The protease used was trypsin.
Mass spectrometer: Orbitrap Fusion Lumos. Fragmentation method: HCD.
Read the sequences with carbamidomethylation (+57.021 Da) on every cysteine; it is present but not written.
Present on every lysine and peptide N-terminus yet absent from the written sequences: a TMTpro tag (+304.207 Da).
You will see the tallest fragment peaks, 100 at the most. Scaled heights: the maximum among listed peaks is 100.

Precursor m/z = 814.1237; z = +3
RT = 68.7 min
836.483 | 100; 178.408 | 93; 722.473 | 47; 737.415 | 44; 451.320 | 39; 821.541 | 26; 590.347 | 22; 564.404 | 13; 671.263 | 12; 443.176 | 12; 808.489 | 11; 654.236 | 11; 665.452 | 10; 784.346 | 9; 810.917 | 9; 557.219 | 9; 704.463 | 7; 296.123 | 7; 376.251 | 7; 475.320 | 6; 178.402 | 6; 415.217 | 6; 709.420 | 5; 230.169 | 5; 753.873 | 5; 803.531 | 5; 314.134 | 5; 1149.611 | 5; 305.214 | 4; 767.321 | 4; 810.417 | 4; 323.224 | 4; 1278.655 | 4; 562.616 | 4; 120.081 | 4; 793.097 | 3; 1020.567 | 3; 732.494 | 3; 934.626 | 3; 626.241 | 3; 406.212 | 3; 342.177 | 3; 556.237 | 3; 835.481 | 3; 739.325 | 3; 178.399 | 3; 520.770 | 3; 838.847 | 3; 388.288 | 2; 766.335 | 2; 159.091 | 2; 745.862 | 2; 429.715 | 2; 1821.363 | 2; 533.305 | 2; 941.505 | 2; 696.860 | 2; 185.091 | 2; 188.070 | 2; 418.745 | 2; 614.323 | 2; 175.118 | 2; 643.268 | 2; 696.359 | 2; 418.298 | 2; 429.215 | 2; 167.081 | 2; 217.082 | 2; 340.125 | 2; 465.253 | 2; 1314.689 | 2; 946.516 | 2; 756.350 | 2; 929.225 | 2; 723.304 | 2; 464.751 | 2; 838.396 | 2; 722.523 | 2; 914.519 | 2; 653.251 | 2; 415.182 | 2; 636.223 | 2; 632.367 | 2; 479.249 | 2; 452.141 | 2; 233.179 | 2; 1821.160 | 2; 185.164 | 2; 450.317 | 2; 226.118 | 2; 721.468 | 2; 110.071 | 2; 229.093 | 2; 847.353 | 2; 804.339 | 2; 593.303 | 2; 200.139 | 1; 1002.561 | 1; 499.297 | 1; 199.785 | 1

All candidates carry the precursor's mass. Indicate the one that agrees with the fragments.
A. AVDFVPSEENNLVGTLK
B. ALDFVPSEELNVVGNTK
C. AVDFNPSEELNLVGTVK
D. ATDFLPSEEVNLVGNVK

It's A: AVDFVPSEENNLVGTLK. The b and y ions that match come to 14 for A, 2 for B, 5 for C and 2 for D.

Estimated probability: 0.99
What each peak is: 451.32 y1+ | 564.40 y2+ | 665.45 y3+ | 722.47 y4+ | 821.54 y5+ | 934.63 y6+ | 376.25 b1+ | 475.32 b2+ | 590.35 b3+ | 737.42 b4+ | 836.48 b5+ | 1020.57 b7+ | 1149.61 b8+ | 1278.66 b9+ | 704.46 y4-H2O+ | 803.53 y5-H2O+ | 1002.56 b7-H2O+ | 709.42 a4+ | 808.49 a5+ | 167.08 internal PS-H2O | 185.09 internal PS | 217.08 internal SE | 229.09 internal NN | 296.12 internal PSE-H2O | 314.13 internal PSE | 342.18 internal NNL | 443.18 internal PSEE | 557.22 internal PSEEN | 671.26 internal PSEENN | 120.08 immonium F | 305.21 whole tag